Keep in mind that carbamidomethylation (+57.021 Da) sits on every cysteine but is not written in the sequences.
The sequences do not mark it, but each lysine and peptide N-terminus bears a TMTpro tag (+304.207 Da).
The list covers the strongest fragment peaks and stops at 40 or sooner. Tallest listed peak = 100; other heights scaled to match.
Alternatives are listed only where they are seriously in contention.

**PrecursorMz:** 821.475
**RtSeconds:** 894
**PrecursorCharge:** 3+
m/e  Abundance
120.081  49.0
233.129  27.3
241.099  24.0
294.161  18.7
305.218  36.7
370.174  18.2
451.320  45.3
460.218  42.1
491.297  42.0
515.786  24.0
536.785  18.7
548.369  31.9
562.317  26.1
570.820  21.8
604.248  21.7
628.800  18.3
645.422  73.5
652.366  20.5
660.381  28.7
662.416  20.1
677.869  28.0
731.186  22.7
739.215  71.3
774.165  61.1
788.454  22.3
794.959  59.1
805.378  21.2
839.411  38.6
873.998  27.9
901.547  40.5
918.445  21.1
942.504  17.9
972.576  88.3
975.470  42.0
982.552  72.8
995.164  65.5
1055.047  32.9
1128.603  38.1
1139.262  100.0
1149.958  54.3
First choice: WPSLLAPYQACLIPPK (0.90)
Molecular formula: C105[13C]14H186N22[15N]4O27S
Calculated monoisotopic mass: 2461.4053 Da
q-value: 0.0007
Residues the ladder does not order: P2-L4, P7-I13
Identified fragments: 451.320: y1, 460.218: int. APYQ, 491.297: b1, 548.369: y2, 645.422: y3, 788.454: b4, 901.547: b5, 972.576: b6

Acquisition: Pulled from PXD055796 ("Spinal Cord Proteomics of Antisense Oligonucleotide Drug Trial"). The material is from Homo sapiens. Sample conditions: run type: fraction series; material: spinal cord tissue; extract: high-pH reversed-phase peptide fraction; fraction: 55. Proteolysis: trypsin. Fragmentation by HCD; spectra measured on Orbitrap Astral.